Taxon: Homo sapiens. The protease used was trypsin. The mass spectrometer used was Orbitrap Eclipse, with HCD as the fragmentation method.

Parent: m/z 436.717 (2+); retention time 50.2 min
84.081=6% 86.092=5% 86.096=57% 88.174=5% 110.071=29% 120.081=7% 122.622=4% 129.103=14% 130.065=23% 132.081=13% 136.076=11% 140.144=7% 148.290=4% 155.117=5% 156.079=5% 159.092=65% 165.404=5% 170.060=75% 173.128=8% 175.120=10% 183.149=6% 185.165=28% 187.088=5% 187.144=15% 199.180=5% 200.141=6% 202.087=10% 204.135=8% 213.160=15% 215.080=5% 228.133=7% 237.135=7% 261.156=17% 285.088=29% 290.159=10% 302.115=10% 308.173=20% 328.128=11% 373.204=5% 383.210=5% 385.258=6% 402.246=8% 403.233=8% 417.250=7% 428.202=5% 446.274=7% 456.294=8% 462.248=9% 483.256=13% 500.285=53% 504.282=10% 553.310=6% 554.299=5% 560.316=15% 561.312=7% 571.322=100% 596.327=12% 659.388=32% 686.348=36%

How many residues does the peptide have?
Number of residues: 7.

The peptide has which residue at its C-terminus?
Aspartate, D.

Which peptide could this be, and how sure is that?
WDAPLRD 98%

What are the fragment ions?
86.096 immonium L/I | 159.092 immonium W | 302.115 b2 | 403.233 y3 | 428.202 precursor-NH3(2+) | 483.256 y4-NH3 | 500.285 y4 | 553.310 y5-H2O | 554.299 y5-NH3 | 571.322 y5 | 686.348 y6

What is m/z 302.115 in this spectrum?
m/z 302.115, ion b2, the first 2 residues (WD), charge 1+.

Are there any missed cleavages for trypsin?
1, C-terminal to R6.